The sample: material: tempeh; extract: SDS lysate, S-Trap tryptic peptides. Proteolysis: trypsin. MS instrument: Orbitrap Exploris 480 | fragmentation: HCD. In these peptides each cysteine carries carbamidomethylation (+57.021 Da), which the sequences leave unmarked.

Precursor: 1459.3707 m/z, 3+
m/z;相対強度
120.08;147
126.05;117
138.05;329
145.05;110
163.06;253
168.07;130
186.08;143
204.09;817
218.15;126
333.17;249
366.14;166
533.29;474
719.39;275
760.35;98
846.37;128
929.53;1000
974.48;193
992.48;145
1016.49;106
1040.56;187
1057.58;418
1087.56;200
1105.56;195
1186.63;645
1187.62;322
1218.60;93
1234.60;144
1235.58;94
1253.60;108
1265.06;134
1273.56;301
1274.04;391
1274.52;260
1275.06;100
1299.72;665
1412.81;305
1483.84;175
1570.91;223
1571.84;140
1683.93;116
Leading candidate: VTIDGYETLIM(+15.99)SDESTESETEQAFLSAILEQPISVSIDAK, probability 90%
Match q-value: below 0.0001
Measured neutral mass: 4375.090 Da
Order not fixed by the main ion series: V1-L9, M11-F24, L25-S26, P32-I33, S34-V35, S36-I37, A39-K40
Fragment ions:
  929.53 y9
  1299.72 y12
  1186.63 y11
  533.29 y5
  1057.58 y10
  1412.81 y13
  719.39 y7
  333.17 y3
  1087.56 b10-18
  1105.56 b10
  974.48 b9-18
  1040.56 y10-17
  1483.84 y14
  120.08 imm F
  992.48 b9
  1234.60 b11-18
  218.15 y2
  1683.93 y16
  760.35 b7-18